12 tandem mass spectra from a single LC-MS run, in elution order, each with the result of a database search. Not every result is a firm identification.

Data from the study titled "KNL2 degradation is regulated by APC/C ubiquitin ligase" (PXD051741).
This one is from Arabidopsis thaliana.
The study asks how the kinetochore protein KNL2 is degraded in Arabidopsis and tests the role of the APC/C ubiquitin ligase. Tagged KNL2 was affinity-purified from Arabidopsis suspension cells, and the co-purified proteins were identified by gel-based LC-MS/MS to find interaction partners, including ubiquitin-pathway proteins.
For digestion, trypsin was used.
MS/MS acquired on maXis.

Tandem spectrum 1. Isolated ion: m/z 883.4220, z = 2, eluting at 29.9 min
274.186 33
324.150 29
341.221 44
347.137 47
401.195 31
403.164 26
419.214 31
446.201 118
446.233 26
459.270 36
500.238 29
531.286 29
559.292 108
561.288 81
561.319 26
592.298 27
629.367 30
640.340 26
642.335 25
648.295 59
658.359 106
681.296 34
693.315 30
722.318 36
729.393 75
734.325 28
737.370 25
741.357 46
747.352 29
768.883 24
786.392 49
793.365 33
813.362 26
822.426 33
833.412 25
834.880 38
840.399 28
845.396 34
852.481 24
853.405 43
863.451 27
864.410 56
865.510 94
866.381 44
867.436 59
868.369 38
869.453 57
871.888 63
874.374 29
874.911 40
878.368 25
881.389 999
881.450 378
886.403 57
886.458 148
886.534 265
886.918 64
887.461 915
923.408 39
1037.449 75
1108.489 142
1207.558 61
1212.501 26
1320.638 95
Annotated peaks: y2 (274.186), y4 (446.233), y6 (648.295), y9 (923.408), y10 (1037.449), y11 (1108.489), y12 (1207.558), y13 (1320.638), b3 (347.137), b4 (446.201), b5 (559.292), b6 (658.359), b7 (729.393), y8-17^2 (403.164), b6-18 (640.340), p-17^2 (874.911)
Peptide call: AQM(+15.99)VLVANTSSSN(+0.98)GDVR
Assignment confidence: 0.95
PTMs: oxidation on M3 and deamidation on N13
Monoisotopic mass: 1764.8312 Da
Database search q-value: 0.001
Precursor neutral mass: 1764.829 Da

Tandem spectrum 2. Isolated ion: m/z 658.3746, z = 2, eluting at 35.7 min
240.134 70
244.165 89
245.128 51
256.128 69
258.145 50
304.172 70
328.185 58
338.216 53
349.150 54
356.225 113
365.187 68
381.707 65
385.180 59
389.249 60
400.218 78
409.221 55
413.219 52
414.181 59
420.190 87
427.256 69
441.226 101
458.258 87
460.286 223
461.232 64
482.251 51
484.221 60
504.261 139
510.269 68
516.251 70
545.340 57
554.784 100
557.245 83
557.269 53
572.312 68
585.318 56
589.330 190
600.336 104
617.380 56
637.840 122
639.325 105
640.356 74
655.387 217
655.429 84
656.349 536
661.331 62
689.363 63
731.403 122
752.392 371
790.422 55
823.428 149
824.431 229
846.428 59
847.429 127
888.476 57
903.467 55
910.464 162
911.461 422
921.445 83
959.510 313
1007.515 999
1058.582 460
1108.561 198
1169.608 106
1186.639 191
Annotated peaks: y5 (545.340), y7 (731.403), y8 (846.428), y9 (959.510), y10 (1058.582), y11 (1186.639), b3 (356.225), y11-17 (1169.608), b2-17 (240.134), b3-18 (338.216), b7-18 (752.392), AVS internal (258.145), VLD internal (328.185), y8 iso1 (847.429)
Peptide call: KQVLDDAVSALR picked at isotope +1
Assignment confidence: 0.99
PTMs: none
Monoisotopic mass: 1313.7303 Da
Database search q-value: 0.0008
Precursor neutral mass: 1314.735 Da (M+1 peak)

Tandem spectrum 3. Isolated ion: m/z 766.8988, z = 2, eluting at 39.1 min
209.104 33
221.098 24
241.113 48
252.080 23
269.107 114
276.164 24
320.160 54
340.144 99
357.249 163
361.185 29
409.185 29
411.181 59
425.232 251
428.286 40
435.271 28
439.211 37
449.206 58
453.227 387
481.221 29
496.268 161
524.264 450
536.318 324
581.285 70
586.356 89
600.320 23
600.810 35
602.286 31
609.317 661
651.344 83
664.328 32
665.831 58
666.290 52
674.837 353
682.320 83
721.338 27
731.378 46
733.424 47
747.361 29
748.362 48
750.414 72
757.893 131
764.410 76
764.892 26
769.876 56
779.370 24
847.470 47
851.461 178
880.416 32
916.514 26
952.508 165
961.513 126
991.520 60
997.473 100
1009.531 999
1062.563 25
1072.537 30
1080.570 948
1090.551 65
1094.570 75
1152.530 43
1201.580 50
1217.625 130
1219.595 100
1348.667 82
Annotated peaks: y3 (435.271), y4 (536.318), y5 (651.344), y6 (750.414), y7 (851.461), y8 (952.508), y9 (1009.531), y10 (1080.570), y11 (1217.625), y11^2 (609.317), y12 (1348.667), y12^2 (674.837), y13^2 (731.378), b4 (453.227), b5 (524.264), b6 (581.285), b10 (997.473), y9-18 (991.520), y9-18^2 (496.268), y10-18 (1062.563), y12-18^2 (665.831), b7-18 (664.328), a4 (425.232), p-18^2 (757.893), HA internal (209.104), MH-28 internal (241.113), MH internal (269.107), MHA internal (340.144)
Peptide call: AIMHAGTTVDTFLR
Assignment confidence: 0.99
PTMs: none
Monoisotopic mass: 1531.7817 Da
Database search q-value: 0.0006
Precursor neutral mass: 1531.783 Da

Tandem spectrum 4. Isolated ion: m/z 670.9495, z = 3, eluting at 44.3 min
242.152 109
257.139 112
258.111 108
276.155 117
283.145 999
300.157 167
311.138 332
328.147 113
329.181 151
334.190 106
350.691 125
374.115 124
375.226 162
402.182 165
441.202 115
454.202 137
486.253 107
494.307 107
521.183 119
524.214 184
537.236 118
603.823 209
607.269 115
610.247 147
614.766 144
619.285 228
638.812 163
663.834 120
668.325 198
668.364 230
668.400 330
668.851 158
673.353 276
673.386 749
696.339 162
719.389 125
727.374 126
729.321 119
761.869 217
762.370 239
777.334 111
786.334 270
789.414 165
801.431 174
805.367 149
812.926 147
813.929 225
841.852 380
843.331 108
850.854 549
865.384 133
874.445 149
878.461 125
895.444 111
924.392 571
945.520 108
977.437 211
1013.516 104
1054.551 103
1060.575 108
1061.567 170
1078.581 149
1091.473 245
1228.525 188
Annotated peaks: y2 (276.155), y3 (375.226), y5 (619.285), y6 (805.367), y9 (1091.473), y10 (1228.525), y10^2 (614.766), y13^2 (786.334), y14^2 (850.854), y15^2 (924.392), b2 (311.138), y4-18 (486.253), y9-18^2 (537.236), y13-18^2 (777.334), y14-18^2 (841.852), a2 (283.145)
Peptide call: YFEDEVHN(+0.98)GNWDEVEK
Assignment confidence: 0.55
Close rivals: YFEDEVHNGN(+0.98)WDEVEK, 0.45
Precursor neutral mass: 2009.827 Da

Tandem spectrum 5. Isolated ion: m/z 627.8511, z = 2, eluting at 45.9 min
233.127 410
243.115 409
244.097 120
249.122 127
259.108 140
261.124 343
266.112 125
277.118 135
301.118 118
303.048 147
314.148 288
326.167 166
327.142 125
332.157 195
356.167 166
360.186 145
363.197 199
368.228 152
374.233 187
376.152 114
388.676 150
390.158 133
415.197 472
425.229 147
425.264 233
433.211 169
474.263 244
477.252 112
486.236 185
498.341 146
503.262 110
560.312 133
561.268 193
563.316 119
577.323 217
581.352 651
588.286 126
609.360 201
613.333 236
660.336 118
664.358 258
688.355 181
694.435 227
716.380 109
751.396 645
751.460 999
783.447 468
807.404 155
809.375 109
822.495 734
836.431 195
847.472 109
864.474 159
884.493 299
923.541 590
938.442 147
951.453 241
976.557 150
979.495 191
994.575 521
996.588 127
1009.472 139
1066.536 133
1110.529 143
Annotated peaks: y3 (425.264), y5 (581.352), y6 (694.435), y7 (751.460), y8 (822.495), y9 (923.541), y10 (994.575), b2 (261.124), b3 (332.157), b4 (433.211), b6 (561.268), y10-18 (976.557), b2-18 (243.115), b3-18 (314.148), b4-18 (415.197), b5-18 (486.236), a2 (233.127)
Peptide call: (+26.02)-FSATAGLGVIHR
Assignment confidence: 0.85
PTMs: an acetaldehyde adduct on the N-terminus
Monoisotopic mass: 1253.6881 Da
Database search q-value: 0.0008
Precursor neutral mass: 1253.688 Da

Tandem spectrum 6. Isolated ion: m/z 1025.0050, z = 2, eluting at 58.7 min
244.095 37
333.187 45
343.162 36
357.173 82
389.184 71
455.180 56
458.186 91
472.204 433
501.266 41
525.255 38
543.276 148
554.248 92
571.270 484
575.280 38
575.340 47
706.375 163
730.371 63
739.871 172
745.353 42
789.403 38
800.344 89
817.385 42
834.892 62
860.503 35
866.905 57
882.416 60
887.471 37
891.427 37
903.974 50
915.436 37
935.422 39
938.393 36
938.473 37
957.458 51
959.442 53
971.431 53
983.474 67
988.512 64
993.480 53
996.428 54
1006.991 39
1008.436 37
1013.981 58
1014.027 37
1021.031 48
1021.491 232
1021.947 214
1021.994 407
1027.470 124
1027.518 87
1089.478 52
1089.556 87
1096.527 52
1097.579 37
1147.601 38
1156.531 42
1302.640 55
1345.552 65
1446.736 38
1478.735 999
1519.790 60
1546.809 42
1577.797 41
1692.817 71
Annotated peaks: y5 (575.340), y8 (860.503), y13 (1478.735), y13^2 (739.871), y14 (1577.797), y14^2 (789.403), y15 (1692.817), b2 (244.095), b3 (357.173), b4 (472.204), b5 (571.270), b8 (959.442), b4-17 (455.180), b5-17 (554.248), a5 (543.276)
Peptide call: NEIDVPYQN(+0.98)DTAISVLEK
Assignment confidence: 0.70
Close rivals: NEIDVPYQ(+0.98)NDTAISVLEK, 0.10
Precursor neutral mass: 2047.995 Da

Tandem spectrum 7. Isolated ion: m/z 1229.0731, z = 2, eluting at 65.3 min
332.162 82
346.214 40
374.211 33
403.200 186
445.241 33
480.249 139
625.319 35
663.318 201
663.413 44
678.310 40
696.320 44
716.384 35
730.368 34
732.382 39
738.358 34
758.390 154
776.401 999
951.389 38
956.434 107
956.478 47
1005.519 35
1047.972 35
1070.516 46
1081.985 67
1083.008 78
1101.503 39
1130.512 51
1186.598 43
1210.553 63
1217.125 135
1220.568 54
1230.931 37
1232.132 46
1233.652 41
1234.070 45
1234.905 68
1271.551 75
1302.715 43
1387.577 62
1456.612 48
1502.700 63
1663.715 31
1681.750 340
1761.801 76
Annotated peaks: y5 (480.249), y7 (696.320), y9 (956.434), y14 (1271.551), y17 (1456.612), y19 (1681.750), b3 (332.162), b4 (403.200), b6 (663.318), b7 (776.401), b12 (1186.598), b19 (1761.801), y7-18 (678.310), y19-18 (1663.715), b7-18 (758.390), p-17^2 (1220.568), APYL internal (445.241)
Peptide call: SLMAPYLPQGGAGGGGSPYSEGGALY
Assignment confidence: 0.90
PTMs: none
Monoisotopic mass: 2456.1318 Da
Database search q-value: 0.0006
Precursor neutral mass: 2456.132 Da

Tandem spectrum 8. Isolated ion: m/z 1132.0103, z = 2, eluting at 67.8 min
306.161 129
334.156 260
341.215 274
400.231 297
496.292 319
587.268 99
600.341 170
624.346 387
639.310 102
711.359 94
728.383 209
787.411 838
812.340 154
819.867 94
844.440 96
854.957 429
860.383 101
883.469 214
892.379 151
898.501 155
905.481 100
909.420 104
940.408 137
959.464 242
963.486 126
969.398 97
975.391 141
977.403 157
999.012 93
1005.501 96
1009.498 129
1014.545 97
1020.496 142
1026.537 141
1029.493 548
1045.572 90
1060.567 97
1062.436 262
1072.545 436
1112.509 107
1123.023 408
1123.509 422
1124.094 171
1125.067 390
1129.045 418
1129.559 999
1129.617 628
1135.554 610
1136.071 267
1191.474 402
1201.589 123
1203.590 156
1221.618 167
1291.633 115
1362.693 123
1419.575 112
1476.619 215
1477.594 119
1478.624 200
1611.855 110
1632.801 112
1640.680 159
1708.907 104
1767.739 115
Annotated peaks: y4 (400.231), y8 (860.383), y9 (975.391), y10 (1062.436), y11 (1191.474), y13 (1419.575), y14 (1476.619), y16 (1767.739), y17^2 (977.403), b4 (496.292), b5 (624.346), b6 (787.411), b7 (844.440), b8 (959.464), b9 (1072.545), b10 (1201.589), p-18^2 (1123.023), p-17^2 (1123.509)
Peptide call: (+26.02)-IGIWQYGDIESDDEDTGPAR
Assignment confidence: 0.85
PTMs: an acetaldehyde adduct on the N-terminus
Monoisotopic mass: 2262.0077 Da
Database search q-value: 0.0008
Precursor neutral mass: 2262.006 Da

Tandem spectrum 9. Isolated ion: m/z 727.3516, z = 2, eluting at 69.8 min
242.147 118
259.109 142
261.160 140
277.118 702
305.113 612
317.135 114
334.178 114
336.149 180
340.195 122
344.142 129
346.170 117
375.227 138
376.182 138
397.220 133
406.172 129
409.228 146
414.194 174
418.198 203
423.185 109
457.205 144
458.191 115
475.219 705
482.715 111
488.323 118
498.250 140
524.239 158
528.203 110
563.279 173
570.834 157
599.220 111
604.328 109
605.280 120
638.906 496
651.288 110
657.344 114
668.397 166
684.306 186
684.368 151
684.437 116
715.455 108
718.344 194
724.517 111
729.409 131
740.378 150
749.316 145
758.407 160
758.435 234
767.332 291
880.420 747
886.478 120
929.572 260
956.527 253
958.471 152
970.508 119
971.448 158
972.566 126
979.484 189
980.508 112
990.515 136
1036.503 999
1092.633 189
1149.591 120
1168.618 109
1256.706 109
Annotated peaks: y6 (767.332), y7 (880.420), y8 (979.484), y9 (1036.503), y10 (1149.591), b2 (305.113), b3 (418.198), b4 (475.219), y6-18 (749.316), b4-18 (457.205), a2 (277.118), p-18^2 (718.344), YLG internal (334.178)
Peptide call: (+26.02)-DYLGVLNEDSFR
Assignment confidence: 0.85
PTMs: an acetaldehyde adduct on the N-terminus
Monoisotopic mass: 1452.6885 Da
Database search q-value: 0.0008
Precursor neutral mass: 1452.689 Da

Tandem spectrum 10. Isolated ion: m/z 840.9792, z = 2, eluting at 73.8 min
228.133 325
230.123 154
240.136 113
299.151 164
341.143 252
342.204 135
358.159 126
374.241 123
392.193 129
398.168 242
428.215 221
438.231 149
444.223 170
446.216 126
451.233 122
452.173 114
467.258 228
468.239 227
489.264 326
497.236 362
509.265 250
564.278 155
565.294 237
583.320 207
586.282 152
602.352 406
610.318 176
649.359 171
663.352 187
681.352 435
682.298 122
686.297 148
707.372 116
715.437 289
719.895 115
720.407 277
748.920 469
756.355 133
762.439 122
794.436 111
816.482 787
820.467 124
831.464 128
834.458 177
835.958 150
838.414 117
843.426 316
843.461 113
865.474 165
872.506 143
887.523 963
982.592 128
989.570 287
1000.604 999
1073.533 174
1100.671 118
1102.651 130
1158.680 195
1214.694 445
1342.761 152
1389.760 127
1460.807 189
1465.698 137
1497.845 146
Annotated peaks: y3 (374.241), y4 (489.264), y5 (602.352), y6 (715.437), y7 (816.482), y8 (887.523), y9 (1000.604), y11 (1214.694), y12 (1342.761), y13^2 (720.407), y14^2 (748.920), b5 (467.258), b7 (681.352), b8 (794.436), b9 (865.474), y9-18 (982.592), b6-18 (564.278), b7-18 (663.352), NL internal (228.133), PQD internal (341.143), LLN(+0.98) internal (342.204), GPQD internal (398.168)
Peptide call: AIGPQDVLATLLN(+0.98)NLK
Assignment confidence: 0.90
Close rivals: AIGPQDVLATLLNN(+0.98)LK, 0.10
PTMs: deamidation on N13
Monoisotopic mass: 1679.9458 Da
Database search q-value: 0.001
Precursor neutral mass: 1679.944 Da

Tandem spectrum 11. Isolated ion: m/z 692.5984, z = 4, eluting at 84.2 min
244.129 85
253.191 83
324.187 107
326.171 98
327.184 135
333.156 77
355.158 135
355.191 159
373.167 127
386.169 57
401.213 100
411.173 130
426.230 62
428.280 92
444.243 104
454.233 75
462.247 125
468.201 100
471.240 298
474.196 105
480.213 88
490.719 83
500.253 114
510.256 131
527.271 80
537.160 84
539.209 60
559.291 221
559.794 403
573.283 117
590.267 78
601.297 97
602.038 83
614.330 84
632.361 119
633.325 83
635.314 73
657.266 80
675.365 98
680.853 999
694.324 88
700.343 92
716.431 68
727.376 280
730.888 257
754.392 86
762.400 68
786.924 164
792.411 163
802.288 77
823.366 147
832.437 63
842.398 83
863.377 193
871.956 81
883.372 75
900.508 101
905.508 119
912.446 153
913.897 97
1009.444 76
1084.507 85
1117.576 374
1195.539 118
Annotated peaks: y6 (792.411), y7 (905.508), y9 (1117.576), y9^2 (559.291), y12^2 (680.853), y12^3 (454.233), y14^2 (786.924), b4 (373.167), b8 (863.377), b11 (1195.539), y7-18^2 (444.243), b4-18 (355.158), VGS internal (244.129), PDL internal (326.171), FGQ internal (333.156)
Peptide call: N(+0.98)GSLVEDFFGQLVGSVPDLTEHLHR
Assignment confidence: 0.90
PTMs: deamidation on N1
Monoisotopic mass: 2766.3613 Da
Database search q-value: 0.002
Precursor neutral mass: 2766.364 Da

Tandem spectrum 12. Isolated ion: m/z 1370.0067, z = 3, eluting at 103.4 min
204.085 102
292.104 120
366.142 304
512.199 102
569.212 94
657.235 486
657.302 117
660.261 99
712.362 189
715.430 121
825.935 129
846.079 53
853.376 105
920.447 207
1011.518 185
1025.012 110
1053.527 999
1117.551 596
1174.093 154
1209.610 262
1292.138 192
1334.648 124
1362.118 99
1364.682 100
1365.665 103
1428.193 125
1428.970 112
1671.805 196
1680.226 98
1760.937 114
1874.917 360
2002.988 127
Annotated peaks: y18^2 (1025.012), y19^2 (1053.527), y21^2 (1117.551), y22^2 (1174.093), y23^2 (1209.610), y25^2 (1334.648), b8 (1011.518), b16 (1874.917), b18 (2002.988)
Peptide call: (+26.02)-VFYYLGELNDSLSYALGAGPLFDVSEDSDYVHTLLAK
Assignment confidence: 0.40
Precursor neutral mass: 4106.998 Da